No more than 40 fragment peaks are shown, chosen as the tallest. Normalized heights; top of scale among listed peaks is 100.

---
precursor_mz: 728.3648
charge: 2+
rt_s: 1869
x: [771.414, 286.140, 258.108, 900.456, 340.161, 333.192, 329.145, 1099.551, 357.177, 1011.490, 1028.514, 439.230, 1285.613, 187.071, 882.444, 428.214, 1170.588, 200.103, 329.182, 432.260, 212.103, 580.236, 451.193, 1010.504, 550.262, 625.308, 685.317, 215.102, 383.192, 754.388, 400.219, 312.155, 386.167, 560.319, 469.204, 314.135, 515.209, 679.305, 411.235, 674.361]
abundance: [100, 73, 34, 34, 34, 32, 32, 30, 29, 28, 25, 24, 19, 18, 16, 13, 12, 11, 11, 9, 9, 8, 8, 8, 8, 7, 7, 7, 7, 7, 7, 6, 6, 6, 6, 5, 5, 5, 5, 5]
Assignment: AVDAAQEPNQVWK
Certainty: 0.99
Modifications: none
Chemical formula: C64H98N18O21
Calculated mass: 1454.7154 Da
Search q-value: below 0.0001
Organism: Chaetomium thermophilum
Fragment assignments:
* 187.07 = int. DA
* 200.10 = int. AQ
* 212.10 = int. PN
* 215.10 = int. VD
* 258.11 = int. QE
* 286.14 = b3
* 329.15 = int. AQE
* 329.18 = a4
* 333.19 = y2
* 340.16 = int. PNQ
* 357.18 = b4
* 386.17 = int. DAAQ
* 400.22 = a5
* 428.21 = b5
* 432.26 = y3
* 439.23 = int. PNQV
* 469.20 = int. QEPN
* 560.32 = y4
* 625.31 = int. PNQVW
* 674.36 = y5
* 685.32 = b7
* 754.39 = y6-NH3
* 771.41 = y6
* 882.44 = y7-H2O
* 900.46 = y7
* 1010.50 = y8-H2O
* 1011.49 = y8-NH3
* 1028.51 = y8
* 1099.55 = y9
* 1170.59 = y10
* 1285.61 = y11

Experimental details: Sample origin: Thermochaetoides thermophila. Mitochondrial complex I was purified from the thermophilic fungus Chaetomium thermophilum for a cryo-EM structure study. A single proteomic run checks the protein composition of the purified complex. The sample: material: purified mitochondrial complex I. Enzyme: trypsin. Acquired on Orbitrap Fusion Lumos with HCD.